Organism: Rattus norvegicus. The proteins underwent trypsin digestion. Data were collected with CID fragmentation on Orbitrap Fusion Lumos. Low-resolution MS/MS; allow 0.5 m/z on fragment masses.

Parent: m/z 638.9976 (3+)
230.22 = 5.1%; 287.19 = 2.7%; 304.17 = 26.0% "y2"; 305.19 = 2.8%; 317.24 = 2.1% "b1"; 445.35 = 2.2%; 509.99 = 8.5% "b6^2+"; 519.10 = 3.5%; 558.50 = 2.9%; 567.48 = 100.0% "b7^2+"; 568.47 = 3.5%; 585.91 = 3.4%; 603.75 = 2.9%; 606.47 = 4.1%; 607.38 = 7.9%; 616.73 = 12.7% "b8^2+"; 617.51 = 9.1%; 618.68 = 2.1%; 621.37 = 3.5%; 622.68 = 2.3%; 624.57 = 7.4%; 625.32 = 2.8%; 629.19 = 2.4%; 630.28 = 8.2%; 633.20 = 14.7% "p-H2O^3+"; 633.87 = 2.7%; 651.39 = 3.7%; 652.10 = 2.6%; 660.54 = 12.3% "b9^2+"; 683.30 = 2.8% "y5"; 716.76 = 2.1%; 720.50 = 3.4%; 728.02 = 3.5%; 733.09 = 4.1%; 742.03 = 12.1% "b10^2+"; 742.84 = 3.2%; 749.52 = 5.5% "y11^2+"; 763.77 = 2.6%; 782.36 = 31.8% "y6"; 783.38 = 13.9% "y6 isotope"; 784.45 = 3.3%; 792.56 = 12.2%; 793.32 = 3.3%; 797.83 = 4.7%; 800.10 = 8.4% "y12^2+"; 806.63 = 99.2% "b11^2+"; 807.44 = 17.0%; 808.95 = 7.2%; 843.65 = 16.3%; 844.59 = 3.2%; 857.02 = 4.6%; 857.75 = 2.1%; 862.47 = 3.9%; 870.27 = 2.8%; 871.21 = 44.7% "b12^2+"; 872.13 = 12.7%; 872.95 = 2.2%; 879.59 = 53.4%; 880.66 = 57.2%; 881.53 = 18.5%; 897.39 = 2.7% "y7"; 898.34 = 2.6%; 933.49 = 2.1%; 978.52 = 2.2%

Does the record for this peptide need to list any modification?
Yes. To report: a TMT 6/10/11-plex tag on the N-terminus and a TMT 6/10/11-plex tag on K5.

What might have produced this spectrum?
(tmt)-STGGK(tmt)EDVSYEER
Certainty: 99%
Other candidates: -

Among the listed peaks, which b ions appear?
b1, b6, b7, b8, b9, b10, b11 and b12.

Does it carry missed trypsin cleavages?
The sequence shows 1: after K5.

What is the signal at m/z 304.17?
At m/z 304.17: y2, corresponding to the last 2 residues (ER), charge 1+.

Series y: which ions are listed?
y2, y5, y6, y7, y11 and y12.